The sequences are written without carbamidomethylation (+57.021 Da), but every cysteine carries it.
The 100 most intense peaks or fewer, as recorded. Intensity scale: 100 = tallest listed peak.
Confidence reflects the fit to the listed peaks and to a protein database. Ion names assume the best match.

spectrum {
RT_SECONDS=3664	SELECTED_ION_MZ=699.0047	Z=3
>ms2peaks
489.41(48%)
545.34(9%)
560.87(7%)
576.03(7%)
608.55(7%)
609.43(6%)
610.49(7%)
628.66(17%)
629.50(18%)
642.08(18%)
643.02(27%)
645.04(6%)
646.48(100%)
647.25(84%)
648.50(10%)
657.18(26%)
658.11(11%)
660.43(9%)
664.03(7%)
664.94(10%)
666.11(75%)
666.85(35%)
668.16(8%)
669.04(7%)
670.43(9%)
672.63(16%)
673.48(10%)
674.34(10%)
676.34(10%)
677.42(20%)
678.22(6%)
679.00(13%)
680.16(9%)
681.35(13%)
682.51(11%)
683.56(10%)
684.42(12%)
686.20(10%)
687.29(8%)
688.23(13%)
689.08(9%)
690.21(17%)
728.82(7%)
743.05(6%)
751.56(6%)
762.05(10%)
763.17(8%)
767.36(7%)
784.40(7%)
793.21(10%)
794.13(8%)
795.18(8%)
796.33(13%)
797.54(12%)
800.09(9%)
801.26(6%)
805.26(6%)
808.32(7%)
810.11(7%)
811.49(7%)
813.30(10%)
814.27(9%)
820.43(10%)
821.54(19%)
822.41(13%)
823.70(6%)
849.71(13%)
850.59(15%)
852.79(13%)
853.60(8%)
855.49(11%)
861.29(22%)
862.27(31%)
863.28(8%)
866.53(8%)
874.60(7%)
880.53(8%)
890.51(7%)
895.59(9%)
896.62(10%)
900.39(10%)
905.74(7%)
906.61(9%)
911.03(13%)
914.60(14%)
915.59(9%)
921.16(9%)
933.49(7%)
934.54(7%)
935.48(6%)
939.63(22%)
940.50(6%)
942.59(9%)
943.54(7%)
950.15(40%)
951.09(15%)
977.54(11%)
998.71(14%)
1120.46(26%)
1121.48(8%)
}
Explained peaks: 666.11: y5 or y17(3+), 950.15: y16(2+), 998.71: y17(2+), 914.60: y15(2+), 664.94: y11(2+) or b12(2+), 880.53: b8, 728.82: y12(2+)
Plausible peptides:
1) VPAELEQIMDSDTFEKSR (very high)
Modified residues: none; Calculated monoisotopic mass: 2093.9939 Da; Explained intensity: 12%; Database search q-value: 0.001; Species: Mus musculus; Neutral mass: 2093.992 Da

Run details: The biological source of the sample is Mus musculus. Sample details: material: pulmonary artery smooth muscle cells; treatment: hypoxia. The proteins were cleaved with trypsin. The spectra were recorded on Orbitrap Fusion ETD. Fragment masses are of low resolution, good to about 0.5 m/z.